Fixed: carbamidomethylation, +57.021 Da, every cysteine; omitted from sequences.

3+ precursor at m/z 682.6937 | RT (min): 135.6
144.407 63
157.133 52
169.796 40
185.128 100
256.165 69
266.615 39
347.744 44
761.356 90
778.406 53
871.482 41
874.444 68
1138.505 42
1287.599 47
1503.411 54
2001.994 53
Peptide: IAALQSFAEQLIGADHYAK (toss-up, 60%)
Marked peaks:
m/z 157.13: a2
m/z 185.13: b2
m/z 256.17: b3
m/z 761.36: y7
m/z 874.44: y8

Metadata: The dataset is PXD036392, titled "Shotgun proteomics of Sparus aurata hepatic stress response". Taxonomy: Sparus aurata. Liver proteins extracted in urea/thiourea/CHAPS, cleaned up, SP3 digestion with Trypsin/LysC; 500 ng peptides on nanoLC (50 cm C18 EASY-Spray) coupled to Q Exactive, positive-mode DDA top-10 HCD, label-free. Experimental condition: material: liver; trial: overcrowding; time: 54 days. Peptides were generated by digestion with trypsin. Mass spectrometer: Q Exactive.